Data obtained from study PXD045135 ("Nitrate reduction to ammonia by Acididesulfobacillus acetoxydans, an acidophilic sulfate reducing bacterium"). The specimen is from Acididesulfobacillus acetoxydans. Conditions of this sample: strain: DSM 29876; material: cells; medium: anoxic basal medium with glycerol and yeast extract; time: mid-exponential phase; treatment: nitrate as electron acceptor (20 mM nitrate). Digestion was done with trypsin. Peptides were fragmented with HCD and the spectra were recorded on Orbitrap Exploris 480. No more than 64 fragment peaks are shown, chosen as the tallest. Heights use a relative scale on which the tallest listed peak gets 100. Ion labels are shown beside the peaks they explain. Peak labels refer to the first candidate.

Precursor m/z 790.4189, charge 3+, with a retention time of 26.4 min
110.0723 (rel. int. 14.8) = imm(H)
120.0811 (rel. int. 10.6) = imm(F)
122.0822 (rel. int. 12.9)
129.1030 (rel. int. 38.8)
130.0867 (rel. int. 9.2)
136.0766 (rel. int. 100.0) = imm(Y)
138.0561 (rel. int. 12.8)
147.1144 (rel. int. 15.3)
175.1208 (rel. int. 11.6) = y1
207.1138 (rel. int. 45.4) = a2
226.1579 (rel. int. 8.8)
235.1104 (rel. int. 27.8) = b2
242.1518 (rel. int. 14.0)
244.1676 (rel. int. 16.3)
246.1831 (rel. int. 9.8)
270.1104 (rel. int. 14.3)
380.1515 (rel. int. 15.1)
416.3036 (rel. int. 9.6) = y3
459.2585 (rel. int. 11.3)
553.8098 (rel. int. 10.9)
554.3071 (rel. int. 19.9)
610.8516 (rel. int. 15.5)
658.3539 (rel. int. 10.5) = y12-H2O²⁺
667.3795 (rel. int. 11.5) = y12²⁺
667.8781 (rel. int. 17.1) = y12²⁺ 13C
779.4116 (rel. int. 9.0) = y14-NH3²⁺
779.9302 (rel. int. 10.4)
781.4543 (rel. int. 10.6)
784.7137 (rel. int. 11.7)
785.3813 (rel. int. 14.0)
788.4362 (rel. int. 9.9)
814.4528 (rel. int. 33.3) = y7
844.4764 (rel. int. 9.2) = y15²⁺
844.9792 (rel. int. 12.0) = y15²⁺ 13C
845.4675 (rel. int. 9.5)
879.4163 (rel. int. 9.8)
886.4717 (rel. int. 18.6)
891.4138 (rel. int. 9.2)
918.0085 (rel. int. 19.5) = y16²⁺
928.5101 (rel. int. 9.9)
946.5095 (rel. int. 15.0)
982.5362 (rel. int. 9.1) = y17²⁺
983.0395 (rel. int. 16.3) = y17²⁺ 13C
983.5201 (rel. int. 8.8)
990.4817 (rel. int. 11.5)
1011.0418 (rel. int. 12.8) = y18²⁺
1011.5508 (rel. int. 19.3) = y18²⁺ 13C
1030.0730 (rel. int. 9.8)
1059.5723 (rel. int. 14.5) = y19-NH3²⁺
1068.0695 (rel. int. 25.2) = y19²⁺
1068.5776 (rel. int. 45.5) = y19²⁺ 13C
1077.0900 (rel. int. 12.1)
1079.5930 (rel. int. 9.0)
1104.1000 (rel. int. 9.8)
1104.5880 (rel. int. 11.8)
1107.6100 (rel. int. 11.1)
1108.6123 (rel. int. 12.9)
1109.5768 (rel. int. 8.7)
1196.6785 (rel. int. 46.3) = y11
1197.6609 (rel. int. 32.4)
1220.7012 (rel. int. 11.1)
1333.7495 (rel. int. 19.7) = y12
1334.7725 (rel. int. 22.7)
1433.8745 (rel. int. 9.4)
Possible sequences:
  YANGEFIQIHPTAIPGEDKLR | 0.90
Formula: C107H165N29O32
Calculated monoisotopic mass: 2368.2175 Da
Precursor error: +7.3 ppm
Backbone bonds with an ion: 10 of 20
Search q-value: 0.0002
From protein: succinate dehydrogenase (DEACI_2530, A0A8S0X5Q6)
Protein's organism: Acididesulfobacillus acetoxydans
Observed mass: 2368.235 Da
Order taken from the database: Y1-A2, I7-I9, P11-I14, P15-D18, K19-L20